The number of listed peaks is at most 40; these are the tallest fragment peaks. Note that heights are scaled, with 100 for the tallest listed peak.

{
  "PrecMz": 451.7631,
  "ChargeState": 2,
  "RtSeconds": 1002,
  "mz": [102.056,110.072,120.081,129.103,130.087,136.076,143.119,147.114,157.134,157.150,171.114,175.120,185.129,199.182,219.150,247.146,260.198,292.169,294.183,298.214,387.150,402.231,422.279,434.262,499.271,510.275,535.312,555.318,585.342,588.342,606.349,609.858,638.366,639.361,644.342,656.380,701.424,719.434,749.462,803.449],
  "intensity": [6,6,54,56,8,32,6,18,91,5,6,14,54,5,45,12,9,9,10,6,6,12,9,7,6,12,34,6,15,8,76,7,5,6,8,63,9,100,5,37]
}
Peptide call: VFAYKFK
Match probability: 0.99
PTMs: none | Formula: C47H67N9O9 | Theoretical neutral mass: 901.5062 Da | Intensity explained: 44% | Protein match: Glucose-1-phosphate adenylyltransferase (glgC, A0A8S0VY97) | Observed mass: 901.512 Da | Stretches of unproven order: none
Fragment assignments: 656.380 y5+; 129.103 y1-H2O+; 120.081 immonium F; 219.150 a2+; 803.449 y6+; 136.076 immonium Y; 147.114 y1+; 585.342 y4+; 510.275 internal FAYK; 402.231 y6++; 247.146 b2+; 294.183 y2+; 422.279 y3+; 130.087 y1-NH3+; 639.361 y5-NH3+
Likely interfering peptide: ALLATSSLK, charge 2, m/z 452.28; its peaks: 185.129 b2+; 260.198 y2+; 298.214 b3+; 434.262 y4+; 535.312 y5+; 606.349 y6+; 719.434 y7+

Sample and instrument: The sample comes from Acididesulfobacillus acetoxydans. Recorded for this sample: strain: DSM 29876; material: cells; medium: anoxic basal medium with glycerol and yeast extract; time: mid-exponential phase; treatment: nitrate as electron acceptor (20 mM nitrate). The peptides come from proteins digested with trypsin. Which instrument and fragmentation? Orbitrap Exploris 480 and HCD.